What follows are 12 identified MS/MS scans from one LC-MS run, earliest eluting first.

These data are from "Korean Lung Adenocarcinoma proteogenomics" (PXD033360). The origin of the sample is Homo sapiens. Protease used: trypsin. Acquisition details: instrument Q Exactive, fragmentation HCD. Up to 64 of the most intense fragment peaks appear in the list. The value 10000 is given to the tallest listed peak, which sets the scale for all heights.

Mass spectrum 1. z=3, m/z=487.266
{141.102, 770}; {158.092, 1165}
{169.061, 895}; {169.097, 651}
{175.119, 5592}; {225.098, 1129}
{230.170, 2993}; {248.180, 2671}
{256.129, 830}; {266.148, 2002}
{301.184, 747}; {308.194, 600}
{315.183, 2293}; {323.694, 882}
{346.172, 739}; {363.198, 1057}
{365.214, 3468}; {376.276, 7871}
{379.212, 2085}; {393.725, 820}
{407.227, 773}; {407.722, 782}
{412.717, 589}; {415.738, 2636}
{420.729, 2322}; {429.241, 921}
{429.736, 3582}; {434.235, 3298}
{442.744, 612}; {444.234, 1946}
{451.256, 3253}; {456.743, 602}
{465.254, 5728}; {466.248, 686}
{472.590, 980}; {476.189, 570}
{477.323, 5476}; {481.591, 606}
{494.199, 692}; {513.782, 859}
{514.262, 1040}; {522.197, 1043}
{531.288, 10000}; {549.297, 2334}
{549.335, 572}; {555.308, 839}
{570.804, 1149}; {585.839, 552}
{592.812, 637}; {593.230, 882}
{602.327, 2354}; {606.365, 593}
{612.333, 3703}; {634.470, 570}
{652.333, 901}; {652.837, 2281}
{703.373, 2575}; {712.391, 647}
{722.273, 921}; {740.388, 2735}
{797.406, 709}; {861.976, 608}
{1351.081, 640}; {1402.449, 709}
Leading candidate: [TMT6plex]-REGGQTAPASTR [99%]
Monoisotopic mass: 1458.7742 Da; Residues whose order the peaks leave open: R1-G4
Assigned peaks: 175.119 -> y1 +R; 363.198 -> y3 +ST; 434.235 -> y4 +A; 531.288 -> y5 +P; 266.148 -> y5 2+; 602.327 -> y6 +A; 703.373 -> y7 +T; 315.183 -> b4 2+; 379.212 -> b5 2+ +Q; 429.736 -> b6 2+ +T; 465.254 -> b7 2+ +A; 513.782 -> b8 2+ +P; 549.297 -> b9 2+ +A; 592.812 -> b10 2+ +S; 158.092 -> y1-NH3; 346.172 -> y3-NH3; 514.262 -> y5-NH3; 555.308 -> b3-NH3; 612.333 -> b4-NH3; 740.388 -> b5-NH3; 420.729 -> b6-H2O 2+; 456.743 -> b7-NH3 2+; 481.591 -> precursor-NH3 3+; 141.102 -> internal AP-CO; 169.097 -> internal AP; 256.129 -> internal PAS; 230.170 -> whole tag

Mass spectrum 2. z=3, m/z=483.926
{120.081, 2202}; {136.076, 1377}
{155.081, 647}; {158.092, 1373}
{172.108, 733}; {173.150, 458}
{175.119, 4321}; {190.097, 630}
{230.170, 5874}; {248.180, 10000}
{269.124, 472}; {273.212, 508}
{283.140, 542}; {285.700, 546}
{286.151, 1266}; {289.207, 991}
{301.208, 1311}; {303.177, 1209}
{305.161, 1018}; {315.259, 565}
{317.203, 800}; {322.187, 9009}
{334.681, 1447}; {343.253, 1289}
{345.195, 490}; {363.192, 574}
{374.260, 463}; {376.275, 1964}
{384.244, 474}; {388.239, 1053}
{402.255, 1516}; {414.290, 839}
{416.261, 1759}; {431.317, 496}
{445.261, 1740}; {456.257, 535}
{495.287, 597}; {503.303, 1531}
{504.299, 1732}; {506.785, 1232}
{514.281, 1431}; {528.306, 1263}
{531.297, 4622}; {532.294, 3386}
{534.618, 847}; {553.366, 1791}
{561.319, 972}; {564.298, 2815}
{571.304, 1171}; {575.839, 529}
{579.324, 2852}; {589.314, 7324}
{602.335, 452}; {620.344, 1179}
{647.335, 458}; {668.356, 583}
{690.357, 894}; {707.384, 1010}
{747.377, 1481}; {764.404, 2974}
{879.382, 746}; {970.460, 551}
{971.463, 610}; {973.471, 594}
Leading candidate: [TMT6plex]-SAGSGPGQYLQR [99%]
Monoisotopic mass: 1448.7575 Da; Residues whose order the peaks leave open: none
Assigned peaks: 175.119 -> y1 +R; 303.177 -> y2 +Q; 416.261 -> y3 +L; 579.324 -> y4 +Y; 707.384 -> y5 +Q; 764.404 -> y6 +G; 317.203 -> b1 +[TMT6plex]-S; 388.239 -> b2 +A; 445.261 -> b3 +G; 532.294 -> b4 +S; 589.314 -> b5 +G; 158.092 -> y1-NH3; 286.151 -> y2-NH3; 690.357 -> y5-NH3; 747.377 -> y6-NH3; 514.281 -> b4-H2O; 571.304 -> b5-H2O; 668.356 -> b6-H2O; 289.207 -> a1; 504.299 -> a4; 561.319 -> a5; 283.140 -> internal PGQ; 136.076 -> immonium Y; 230.170 -> whole tag

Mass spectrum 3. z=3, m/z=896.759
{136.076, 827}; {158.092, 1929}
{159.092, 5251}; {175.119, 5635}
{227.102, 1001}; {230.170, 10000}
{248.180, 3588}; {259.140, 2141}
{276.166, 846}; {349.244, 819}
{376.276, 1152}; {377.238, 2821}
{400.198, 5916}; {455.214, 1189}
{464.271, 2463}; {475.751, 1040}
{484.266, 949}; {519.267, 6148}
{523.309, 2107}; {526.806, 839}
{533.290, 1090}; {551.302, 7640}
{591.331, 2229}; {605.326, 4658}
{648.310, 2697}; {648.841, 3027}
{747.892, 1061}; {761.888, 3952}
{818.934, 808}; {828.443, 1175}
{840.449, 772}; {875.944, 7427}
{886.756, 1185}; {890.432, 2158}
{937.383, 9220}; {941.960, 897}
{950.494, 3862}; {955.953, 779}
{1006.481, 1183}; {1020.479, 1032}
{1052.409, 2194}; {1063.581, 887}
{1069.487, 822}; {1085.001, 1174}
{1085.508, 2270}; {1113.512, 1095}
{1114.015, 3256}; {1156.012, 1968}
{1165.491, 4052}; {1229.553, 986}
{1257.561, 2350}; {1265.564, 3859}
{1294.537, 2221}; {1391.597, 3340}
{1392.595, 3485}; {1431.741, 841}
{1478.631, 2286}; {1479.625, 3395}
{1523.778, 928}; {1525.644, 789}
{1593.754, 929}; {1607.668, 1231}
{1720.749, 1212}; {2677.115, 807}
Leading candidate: [TMT6plex]-FSSPYRIESPELDC[Carbamidomethyl]EEGWTR picked at isotope +1 [99%]
Monoisotopic mass: 2686.2536 Da; Residues whose order the peaks leave open: P4-R6
Assigned peaks: 175.119 -> y1 +R; 276.166 -> y2 +T; 519.267 -> y4 +GW; 648.310 -> y5 +E; 937.383 -> y7 +C[Carbamidomethyl]E; 1052.409 -> y8 +D; 1165.491 -> y9 +L; 1294.537 -> y10 +E; 1391.597 -> y11 +P; 1478.631 -> y12 +S; 1607.668 -> y13 +E; 1720.749 -> y14 +I; 1156.012 -> y19 2+; 377.238 -> b1 +[TMT6plex]-F; 464.271 -> b2 +S; 551.302 -> b3 +S; 484.266 -> b6 2+ +PYR; 605.326 -> b8 2+ +IE; 648.841 -> b9 2+ +S; 761.888 -> b11 2+ +PE; 875.944 -> b13 2+ +LD; 955.953 -> b14 2+ +C[Carbamidomethyl]; 1020.479 -> b15 2+ +E; 1085.001 -> b16 2+ +E; 1113.512 -> b17 2+ +G; 158.092 -> y1-NH3; 259.140 -> y2-NH3; 533.290 -> b3-H2O; 950.494 -> b6-NH3; 475.751 -> b6-NH3 2+; 1063.581 -> b7-NH3; 349.244 -> a1; 523.309 -> a3; 890.432 -> precursor-H2O 3+; 227.102 -> internal PE; 455.214 -> internal PELD; 136.076 -> immonium Y; 159.092 -> immonium W; 230.170 -> whole tag; 1085.508 -> b16 2+ 13C; 1114.015 -> b17 2+ 13C; 1392.595 -> y11 13C; 1479.625 -> y12 13C

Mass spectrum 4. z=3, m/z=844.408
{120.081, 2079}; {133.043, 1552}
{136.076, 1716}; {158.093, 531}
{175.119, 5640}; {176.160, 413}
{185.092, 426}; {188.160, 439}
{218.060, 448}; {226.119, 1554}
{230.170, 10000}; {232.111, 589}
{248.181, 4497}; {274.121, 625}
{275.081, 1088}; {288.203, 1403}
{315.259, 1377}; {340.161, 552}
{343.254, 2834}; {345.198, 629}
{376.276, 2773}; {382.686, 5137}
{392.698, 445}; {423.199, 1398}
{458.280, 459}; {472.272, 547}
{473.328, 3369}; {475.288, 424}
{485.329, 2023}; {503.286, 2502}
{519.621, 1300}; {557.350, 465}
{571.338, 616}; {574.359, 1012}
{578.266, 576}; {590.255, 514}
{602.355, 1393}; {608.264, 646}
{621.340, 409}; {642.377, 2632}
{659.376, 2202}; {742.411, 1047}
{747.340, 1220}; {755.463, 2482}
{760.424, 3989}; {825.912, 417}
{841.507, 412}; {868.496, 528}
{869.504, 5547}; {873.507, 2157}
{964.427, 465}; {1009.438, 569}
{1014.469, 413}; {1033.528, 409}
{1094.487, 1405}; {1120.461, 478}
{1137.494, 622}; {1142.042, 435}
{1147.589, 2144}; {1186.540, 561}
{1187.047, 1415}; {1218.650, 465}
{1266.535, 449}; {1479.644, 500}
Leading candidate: [TMT6plex]-LC[Carbamidomethyl]VGTLC[Carbamidomethyl]GGVEQFDC[Carbamidomethyl]C[Carbamidomethyl]LRR picked at isotope +2 [99%]
Monoisotopic mass: 2528.1959 Da; Residues whose order the peaks leave open: C7-G9, V10-D14, C15-R18
Assigned peaks: 175.119 -> y1 +R; 382.686 -> y5 2+; 964.427 -> y16 2+; 343.254 -> b1 +[TMT6plex]-L; 503.286 -> b2 +C[Carbamidomethyl]; 602.355 -> b3 +V; 659.376 -> b4 +G; 760.424 -> b5 +T; 873.507 -> b6 +L; 1147.589 -> b9 +C[Carbamidomethyl]GG; 158.093 -> y1-NH3; 747.340 -> y5-NH3; 1009.438 -> y7-NH3; 1137.494 -> y8-NH3; 1266.535 -> y9-NH3; 1479.644 -> y12-NH3; 742.411 -> b5-H2O; 315.259 -> a1; 475.288 -> a2; 574.359 -> a3; 275.081 -> internal C[Carbamidomethyl]GG; 590.255 -> internal C[Carbamidomethyl]C[Carbamidomethyl]LR; 120.081 -> immonium F; 133.043 -> immonium C(cam); 230.170 -> whole tag

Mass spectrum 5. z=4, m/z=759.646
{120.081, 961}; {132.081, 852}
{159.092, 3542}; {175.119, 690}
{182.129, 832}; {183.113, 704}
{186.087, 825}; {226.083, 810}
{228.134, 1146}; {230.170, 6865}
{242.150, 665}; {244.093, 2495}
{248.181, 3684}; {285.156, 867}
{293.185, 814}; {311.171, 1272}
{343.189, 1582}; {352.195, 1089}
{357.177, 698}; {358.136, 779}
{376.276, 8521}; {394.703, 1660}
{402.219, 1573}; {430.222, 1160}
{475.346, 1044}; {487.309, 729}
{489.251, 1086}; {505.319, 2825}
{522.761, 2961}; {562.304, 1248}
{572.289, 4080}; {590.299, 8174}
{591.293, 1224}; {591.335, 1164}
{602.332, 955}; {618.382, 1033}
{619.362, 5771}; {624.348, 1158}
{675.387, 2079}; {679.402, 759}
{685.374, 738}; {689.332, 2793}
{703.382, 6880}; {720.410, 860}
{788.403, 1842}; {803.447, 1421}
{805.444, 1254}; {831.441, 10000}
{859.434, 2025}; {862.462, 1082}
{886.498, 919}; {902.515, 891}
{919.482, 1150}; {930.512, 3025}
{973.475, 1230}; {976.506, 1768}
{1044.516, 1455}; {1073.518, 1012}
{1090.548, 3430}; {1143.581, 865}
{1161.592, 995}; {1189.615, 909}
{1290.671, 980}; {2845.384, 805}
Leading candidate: [TMT6plex]-GDSTLQVSSGLNENLTVNGGGWNEK[TMT6plex] picked at isotope +1 [95%]
Monoisotopic mass: 3033.5409 Da; Residues whose order the peaks leave open: G1-D2, S8-G10, L11-L15
Assigned peaks: 376.276 -> y1 +K[TMT6plex]; 505.319 -> y2 +E; 619.362 -> y3 +N; 805.444 -> y4 +W; 862.462 -> y5 +G; 919.482 -> y6 +G; 976.506 -> y7 +G; 1090.548 -> y8 +N; 1189.615 -> y9 +V; 1290.671 -> y10 +T; 402.219 -> b2 +[TMT6plex]-GD; 489.251 -> b3 +S; 590.299 -> b4 +T; 703.382 -> b5 +L; 831.441 -> b6 +Q; 930.512 -> b7 +V; 1161.592 -> b10 +SSG; 487.309 -> y2-H2O; 602.332 -> y3-NH3; 1073.518 -> y8-NH3; 1044.516 -> y18-NH3 2+; 572.289 -> b4-H2O; 685.374 -> b5-H2O; 1143.581 -> b10-H2O; 562.304 -> a4; 675.387 -> a5; 803.447 -> a6; 902.515 -> a7; 226.083 -> internal NE-H2O; 228.134 -> internal QV; 242.150 -> internal LQ; 244.093 -> internal NE; 285.156 -> internal GLN; 357.177 -> internal LNE; 358.136 -> internal NEN; 159.092 -> immonium W; 230.170 -> whole tag

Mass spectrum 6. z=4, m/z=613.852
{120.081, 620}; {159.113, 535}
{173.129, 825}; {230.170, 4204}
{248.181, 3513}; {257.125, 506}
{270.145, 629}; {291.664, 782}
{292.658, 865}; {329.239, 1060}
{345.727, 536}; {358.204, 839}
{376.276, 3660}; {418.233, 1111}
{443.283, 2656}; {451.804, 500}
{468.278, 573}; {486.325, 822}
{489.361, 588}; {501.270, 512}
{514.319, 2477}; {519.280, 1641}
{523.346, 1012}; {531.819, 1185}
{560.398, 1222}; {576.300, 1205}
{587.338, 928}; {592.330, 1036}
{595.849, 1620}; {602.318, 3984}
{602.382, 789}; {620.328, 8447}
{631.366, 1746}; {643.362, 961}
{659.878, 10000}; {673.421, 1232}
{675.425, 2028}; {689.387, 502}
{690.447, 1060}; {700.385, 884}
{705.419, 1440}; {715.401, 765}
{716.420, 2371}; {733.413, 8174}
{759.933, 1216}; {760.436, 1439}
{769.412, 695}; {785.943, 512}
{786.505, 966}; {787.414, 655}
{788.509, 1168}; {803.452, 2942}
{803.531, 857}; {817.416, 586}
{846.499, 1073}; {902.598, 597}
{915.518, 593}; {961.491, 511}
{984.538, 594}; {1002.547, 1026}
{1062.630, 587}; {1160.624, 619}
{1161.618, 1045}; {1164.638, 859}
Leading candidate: [TMT6plex]-GMTTLLSSLGAQC[Carbamidomethyl]VIASRK[TMT6plex] picked at isotope +1 [99%]
Monoisotopic mass: 2450.3755 Da; Residues whose order the peaks leave open: G1-M2, A16-R18
Assigned peaks: 376.276 -> y1 +K[TMT6plex]; 690.447 -> y4 +ASR; 345.727 -> y4 2+; 803.531 -> y5 +I; 902.598 -> y6 +V; 451.804 -> y6 2+; 1062.630 -> y7 +C[Carbamidomethyl]; 531.819 -> y7 2+; 595.849 -> y8 2+ +Q; 631.366 -> y9 2+ +A; 659.878 -> y10 2+ +G; 716.420 -> y11 2+ +L; 759.933 -> y12 2+ +S; 803.452 -> y13 2+ +S; 418.233 -> b2 +[TMT6plex]-GM; 519.280 -> b3 +T; 620.328 -> b4 +T; 733.413 -> b5 +L; 846.499 -> b6 +L; 602.382 -> y3-NH3; 673.421 -> y4-NH3; 786.505 -> y5-NH3; 587.338 -> y8-NH3 2+; 501.270 -> b3-H2O; 602.318 -> b4-H2O; 715.401 -> b5-H2O; 915.518 -> b7-H2O; 1002.547 -> b8-H2O; 592.330 -> a4; 705.419 -> a5; 257.125 -> internal GAQ; 230.170 -> whole tag; 760.436 -> y12 2+ 13C

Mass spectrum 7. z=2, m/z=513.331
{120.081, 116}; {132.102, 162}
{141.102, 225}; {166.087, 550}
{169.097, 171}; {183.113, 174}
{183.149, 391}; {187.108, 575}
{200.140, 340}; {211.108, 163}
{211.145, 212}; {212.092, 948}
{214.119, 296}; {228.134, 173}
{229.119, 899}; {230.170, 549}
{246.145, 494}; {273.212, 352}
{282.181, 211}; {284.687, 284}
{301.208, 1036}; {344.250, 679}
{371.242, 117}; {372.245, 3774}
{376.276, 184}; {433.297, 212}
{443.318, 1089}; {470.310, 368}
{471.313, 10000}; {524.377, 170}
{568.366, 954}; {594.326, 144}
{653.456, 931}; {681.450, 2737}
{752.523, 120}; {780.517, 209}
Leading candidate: [TMT6plex]-AAVPIVNL [99%]
Monoisotopic mass: 1024.6484 Da; Residues whose order the peaks leave open: none
Assigned peaks: 132.102 -> y1 +L; 246.145 -> y2 +N; 301.208 -> b1 +[TMT6plex]-A; 372.245 -> b2 +A; 471.313 -> b3 +V; 568.366 -> b4 +P; 681.450 -> b5 +I; 780.517 -> b6 +V; 228.134 -> y2-H2O; 229.119 -> y2-NH3; 273.212 -> a1; 344.250 -> a2; 443.318 -> a3; 653.456 -> a5; 752.523 -> a6; 183.149 -> internal PI-CO; 211.145 -> internal PI; 214.119 -> internal VN; 230.170 -> whole tag

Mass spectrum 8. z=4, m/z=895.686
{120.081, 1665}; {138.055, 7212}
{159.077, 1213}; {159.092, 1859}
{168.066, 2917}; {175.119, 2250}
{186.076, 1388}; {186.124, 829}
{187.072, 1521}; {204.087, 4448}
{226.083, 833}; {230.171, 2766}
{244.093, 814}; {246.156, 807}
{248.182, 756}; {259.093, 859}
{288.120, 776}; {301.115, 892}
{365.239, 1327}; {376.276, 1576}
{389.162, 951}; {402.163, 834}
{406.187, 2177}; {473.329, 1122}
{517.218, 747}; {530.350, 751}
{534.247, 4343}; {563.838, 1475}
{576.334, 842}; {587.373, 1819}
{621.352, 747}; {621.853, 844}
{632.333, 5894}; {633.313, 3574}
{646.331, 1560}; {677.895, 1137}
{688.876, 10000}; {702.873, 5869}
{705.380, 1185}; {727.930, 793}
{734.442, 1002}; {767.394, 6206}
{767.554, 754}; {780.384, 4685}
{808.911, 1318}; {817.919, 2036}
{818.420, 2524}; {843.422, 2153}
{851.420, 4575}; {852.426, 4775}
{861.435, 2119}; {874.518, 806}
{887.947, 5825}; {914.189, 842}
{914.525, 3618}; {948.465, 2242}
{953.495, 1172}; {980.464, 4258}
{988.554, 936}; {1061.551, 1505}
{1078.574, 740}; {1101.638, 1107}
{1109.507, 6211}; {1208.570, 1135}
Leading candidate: [TMT6plex]-FAQENELM[Oxidation]FLETSALTGENVEEAFVQC[Carbamidomethyl]AR picked at isotope +1 [85%]
Monoisotopic mass: 3577.6908 Da; Residues whose order the peaks leave open: F1-Q3, N5-E6, M8-V20
Assigned peaks: 175.119 -> y1 +R; 246.156 -> y2 +A; 406.187 -> y3 +C[Carbamidomethyl]; 534.247 -> y4 +Q; 633.313 -> y5 +V; 780.384 -> y6 +F; 851.420 -> y7 +A; 980.464 -> y8 +E; 1109.507 -> y9 +E; 576.334 -> b3 +[TMT6plex]-FAQ; 705.380 -> b4 +E; 948.465 -> b6 +NE; 1061.551 -> b7 +L; 389.162 -> y3-NH3; 517.218 -> y4-NH3; 288.120 -> internal TGE; 301.115 -> internal GEN; 402.163 -> internal TGEN; 120.081 -> immonium F; 230.171 -> whole tag; 852.426 -> y7 13C

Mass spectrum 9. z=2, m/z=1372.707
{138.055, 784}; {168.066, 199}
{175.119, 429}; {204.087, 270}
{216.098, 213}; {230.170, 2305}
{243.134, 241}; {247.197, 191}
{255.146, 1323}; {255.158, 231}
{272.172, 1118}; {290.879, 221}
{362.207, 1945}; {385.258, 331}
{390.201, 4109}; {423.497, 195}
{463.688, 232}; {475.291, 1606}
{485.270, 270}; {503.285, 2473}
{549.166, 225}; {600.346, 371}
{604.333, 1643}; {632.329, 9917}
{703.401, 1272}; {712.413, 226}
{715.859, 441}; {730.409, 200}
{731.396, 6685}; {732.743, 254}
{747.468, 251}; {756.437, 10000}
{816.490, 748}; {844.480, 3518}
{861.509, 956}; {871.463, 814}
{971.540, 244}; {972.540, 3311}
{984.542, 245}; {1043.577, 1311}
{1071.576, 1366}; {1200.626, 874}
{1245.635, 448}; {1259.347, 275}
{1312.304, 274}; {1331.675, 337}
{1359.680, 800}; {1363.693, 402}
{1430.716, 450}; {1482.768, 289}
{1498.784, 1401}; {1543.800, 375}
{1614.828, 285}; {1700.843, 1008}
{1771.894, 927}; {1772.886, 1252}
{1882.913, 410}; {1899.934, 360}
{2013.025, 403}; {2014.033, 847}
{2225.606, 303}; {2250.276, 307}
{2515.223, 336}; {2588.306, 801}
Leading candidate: [TMT6plex]-C[Carbamidomethyl]LEVLQASDNAIESLDGVTNLPR picked at isotope +1 [99%]
Monoisotopic mass: 2742.4061 Da; Residues whose order the peaks leave open: S8-D9, G17-V18, T19-N20
Assigned peaks: 175.119 -> y1 +R; 272.172 -> y2 +P; 385.258 -> y3 +L; 600.346 -> y5 +TN; 756.437 -> y7 +GV; 871.463 -> y8 +D; 984.542 -> y9 +L; 1071.576 -> y10 +S; 1200.626 -> y11 +E; 1498.784 -> y14 +NAI; 1700.843 -> y16 +SD; 1771.894 -> y17 +A; 1899.934 -> y18 +Q; 2013.025 -> y19 +L; 390.201 -> b1 +[TMT6plex]-C[Carbamidomethyl]; 503.285 -> b2 +L; 632.329 -> b3 +E; 731.396 -> b4 +V; 844.480 -> b5 +L; 972.540 -> b6 +Q; 1043.577 -> b7 +A; 1245.635 -> b9 +SD; 1359.680 -> b10 +N; 1430.716 -> b11 +A; 1543.800 -> b12 +I; 255.146 -> y2-NH3; 1882.913 -> y18-NH3; 485.270 -> b2-H2O; 362.207 -> a1; 475.291 -> a2; 604.333 -> a3; 703.401 -> a4; 816.490 -> a5; 1331.675 -> a10; 1363.693 -> precursor-NH3 2+; 216.098 -> internal TN; 243.134 -> internal LE; 230.170 -> whole tag; 1772.886 -> y17 13C; 2014.033 -> y19 13C

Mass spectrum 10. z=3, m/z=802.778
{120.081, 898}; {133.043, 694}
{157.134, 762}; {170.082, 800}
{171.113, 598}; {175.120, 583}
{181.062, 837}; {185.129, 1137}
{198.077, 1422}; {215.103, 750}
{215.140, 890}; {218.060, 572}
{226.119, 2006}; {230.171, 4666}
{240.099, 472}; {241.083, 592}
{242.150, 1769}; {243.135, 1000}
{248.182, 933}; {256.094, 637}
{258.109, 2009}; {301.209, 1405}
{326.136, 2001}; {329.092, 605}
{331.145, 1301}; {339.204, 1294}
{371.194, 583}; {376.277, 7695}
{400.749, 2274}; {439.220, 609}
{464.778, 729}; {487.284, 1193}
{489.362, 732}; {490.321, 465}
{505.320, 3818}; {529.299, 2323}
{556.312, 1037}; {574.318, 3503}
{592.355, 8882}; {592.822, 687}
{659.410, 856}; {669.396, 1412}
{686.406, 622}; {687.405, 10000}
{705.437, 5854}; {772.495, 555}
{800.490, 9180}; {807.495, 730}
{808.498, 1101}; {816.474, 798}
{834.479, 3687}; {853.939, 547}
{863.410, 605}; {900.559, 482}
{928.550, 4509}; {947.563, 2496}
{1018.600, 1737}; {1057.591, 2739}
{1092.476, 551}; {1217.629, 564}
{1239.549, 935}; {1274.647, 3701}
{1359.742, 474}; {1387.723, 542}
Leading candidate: [TMT6plex]-AWSLLQEC[Carbamidomethyl]GLALELSEK[TMT6plex] picked at isotope +1 [99%]
Monoisotopic mass: 2404.3078 Da; Residues whose order the peaks leave open: none
Assigned peaks: 376.277 -> y1 +K[TMT6plex]; 505.320 -> y2 +E; 592.355 -> y3 +S; 705.437 -> y4 +L; 834.479 -> y5 +E; 947.563 -> y6 +L; 1018.600 -> y7 +A; 301.209 -> b1 +[TMT6plex]-A; 487.284 -> b2 +W; 574.318 -> b3 +S; 687.405 -> b4 +L; 800.490 -> b5 +L; 928.550 -> b6 +Q; 1057.591 -> b7 +E; 1217.629 -> b8 +C[Carbamidomethyl]; 1274.647 -> b9 +G; 1387.723 -> b10 +L; 816.474 -> y5-H2O; 556.312 -> b3-H2O; 669.396 -> b4-H2O; 659.410 -> a4; 772.495 -> a5; 900.559 -> a6; 1359.742 -> a10; 157.134 -> internal LA-CO; 171.113 -> internal GL; 185.129 -> internal LA; 215.140 -> internal LE-CO; 218.060 -> internal C[Carbamidomethyl]G; 240.099 -> internal QE-H2O; 242.150 -> internal LQ; 243.135 -> internal LE; 258.109 -> internal QE; 331.145 -> internal C[Carbamidomethyl]GL; 371.194 -> internal LQE; 133.043 -> immonium C(cam); 230.171 -> whole tag

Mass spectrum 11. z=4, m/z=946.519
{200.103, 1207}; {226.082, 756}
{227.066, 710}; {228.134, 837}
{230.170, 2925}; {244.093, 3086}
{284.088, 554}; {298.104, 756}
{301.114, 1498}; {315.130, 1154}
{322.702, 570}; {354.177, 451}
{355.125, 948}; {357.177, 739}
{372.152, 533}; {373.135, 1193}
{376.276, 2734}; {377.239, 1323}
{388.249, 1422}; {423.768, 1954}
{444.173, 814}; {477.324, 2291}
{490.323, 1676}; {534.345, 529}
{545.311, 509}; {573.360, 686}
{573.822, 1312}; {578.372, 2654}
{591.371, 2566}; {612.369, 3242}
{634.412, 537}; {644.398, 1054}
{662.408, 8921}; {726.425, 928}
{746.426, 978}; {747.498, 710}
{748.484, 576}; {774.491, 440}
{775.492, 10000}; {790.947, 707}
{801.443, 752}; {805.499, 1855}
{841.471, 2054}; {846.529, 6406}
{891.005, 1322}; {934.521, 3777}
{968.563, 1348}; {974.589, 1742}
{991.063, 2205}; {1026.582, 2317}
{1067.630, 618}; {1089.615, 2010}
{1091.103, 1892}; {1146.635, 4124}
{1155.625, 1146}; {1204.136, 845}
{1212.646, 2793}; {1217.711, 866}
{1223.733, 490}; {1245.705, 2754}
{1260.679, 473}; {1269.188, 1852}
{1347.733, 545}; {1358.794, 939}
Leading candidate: [TMT6plex]-FLTALAQDGVINEEALSVTELDRVYGGLTTK[TMT6plex] picked at isotope +1 [98%]
Monoisotopic mass: 3781.0555 Da; Residues whose order the peaks leave open: L21-D22, G27-L28
Assigned peaks: 376.276 -> y1 +K[TMT6plex]; 477.324 -> y2 +T; 578.372 -> y3 +T; 748.484 -> y5 +GL; 805.499 -> y6 +G; 968.563 -> y7 +Y; 1067.630 -> y8 +V; 1223.733 -> y9 +R; 612.369 -> y9 2+; 726.425 -> y11 2+ +LD; 790.947 -> y12 2+ +E; 841.471 -> y13 2+ +T; 891.005 -> y14 2+ +V; 934.521 -> y15 2+ +S; 991.063 -> y16 2+ +L; 1026.582 -> y17 2+ +A; 1091.103 -> y18 2+ +E; 1155.625 -> y19 2+ +E; 1212.646 -> y20 2+ +N; 1269.188 -> y21 2+ +I; 377.239 -> b1 +[TMT6plex]-F; 490.323 -> b2 +L; 591.371 -> b3 +T; 662.408 -> b4 +A; 775.492 -> b5 +L; 846.529 -> b6 +A; 974.589 -> b7 +Q; 1089.615 -> b8 +D; 1146.635 -> b9 +G; 1245.705 -> b10 +V; 1358.794 -> b11 +I; 1204.136 -> y20-NH3 2+; 1260.679 -> y21-NH3 2+; 573.360 -> b3-H2O; 644.398 -> b4-H2O; 634.412 -> a4; 747.498 -> a5; 1217.711 -> a10; 200.103 -> internal AQ; 228.134 -> internal IN; 244.093 -> internal QD; 301.114 -> internal QDG; 315.130 -> internal AQD; 355.125 -> internal NEE-H2O; 357.177 -> internal INE; 372.152 -> internal AQDG; 373.135 -> internal NEE; 444.173 -> internal NEEA; 230.170 -> whole tag

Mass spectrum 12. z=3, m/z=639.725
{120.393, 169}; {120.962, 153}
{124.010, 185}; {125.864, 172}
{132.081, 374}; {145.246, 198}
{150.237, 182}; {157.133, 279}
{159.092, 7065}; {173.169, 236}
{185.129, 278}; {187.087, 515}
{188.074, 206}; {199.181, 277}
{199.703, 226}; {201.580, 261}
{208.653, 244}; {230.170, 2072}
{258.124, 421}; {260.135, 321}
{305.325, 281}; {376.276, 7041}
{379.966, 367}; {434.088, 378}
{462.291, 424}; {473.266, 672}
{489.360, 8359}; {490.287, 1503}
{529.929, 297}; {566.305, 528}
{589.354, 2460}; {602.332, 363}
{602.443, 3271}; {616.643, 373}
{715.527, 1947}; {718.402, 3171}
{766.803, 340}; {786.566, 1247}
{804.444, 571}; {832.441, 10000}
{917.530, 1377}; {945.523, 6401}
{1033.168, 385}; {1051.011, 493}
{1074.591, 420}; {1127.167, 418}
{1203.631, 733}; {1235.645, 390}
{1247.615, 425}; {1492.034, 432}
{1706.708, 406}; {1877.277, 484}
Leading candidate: [TMT6plex]-PYVENIWALLLK[TMT6plex] [99%]
Monoisotopic mass: 1916.1541 Da; Residues whose order the peaks leave open: P1-Y2
Assigned peaks: 376.276 -> y1 +K[TMT6plex]; 489.360 -> y2 +L; 602.443 -> y3 +L; 715.527 -> y4 +L; 786.566 -> y5 +A; 490.287 -> b2 +[TMT6plex]-PY; 589.354 -> b3 +V; 718.402 -> b4 +E; 832.441 -> b5 +N; 945.523 -> b6 +I; 462.291 -> a2; 804.444 -> a5; 917.530 -> a6; 157.133 -> internal AL-CO; 185.129 -> internal AL; 258.124 -> internal WA; 159.092 -> immonium W; 230.170 -> whole tag